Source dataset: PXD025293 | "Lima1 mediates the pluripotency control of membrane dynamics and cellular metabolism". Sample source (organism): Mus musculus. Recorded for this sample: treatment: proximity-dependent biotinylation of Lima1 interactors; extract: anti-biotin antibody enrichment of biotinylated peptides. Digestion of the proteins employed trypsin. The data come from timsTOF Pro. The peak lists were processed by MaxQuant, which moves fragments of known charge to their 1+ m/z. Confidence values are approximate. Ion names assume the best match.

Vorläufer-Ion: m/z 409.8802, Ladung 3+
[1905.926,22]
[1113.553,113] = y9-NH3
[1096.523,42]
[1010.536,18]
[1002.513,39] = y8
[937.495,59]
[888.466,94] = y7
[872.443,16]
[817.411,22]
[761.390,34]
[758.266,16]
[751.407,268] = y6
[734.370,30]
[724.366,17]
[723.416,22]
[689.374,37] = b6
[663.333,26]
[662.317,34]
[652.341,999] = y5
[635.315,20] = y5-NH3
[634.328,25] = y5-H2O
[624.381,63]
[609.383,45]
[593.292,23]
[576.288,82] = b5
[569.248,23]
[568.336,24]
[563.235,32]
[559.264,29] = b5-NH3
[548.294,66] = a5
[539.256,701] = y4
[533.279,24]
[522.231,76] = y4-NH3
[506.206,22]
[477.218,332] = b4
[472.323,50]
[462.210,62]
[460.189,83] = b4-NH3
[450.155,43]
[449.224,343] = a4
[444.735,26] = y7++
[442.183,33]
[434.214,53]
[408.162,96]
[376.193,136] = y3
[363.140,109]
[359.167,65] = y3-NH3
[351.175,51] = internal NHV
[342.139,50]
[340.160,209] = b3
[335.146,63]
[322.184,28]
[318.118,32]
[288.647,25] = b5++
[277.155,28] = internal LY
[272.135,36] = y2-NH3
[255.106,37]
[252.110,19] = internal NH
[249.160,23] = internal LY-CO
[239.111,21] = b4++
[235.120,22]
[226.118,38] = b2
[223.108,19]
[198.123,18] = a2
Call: PQNHVLYSNR [near certain]
Share of listed intensity explained: 75% | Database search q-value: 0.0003 | Organism: Mus musculus | Specificity: one end was not made by the enzyme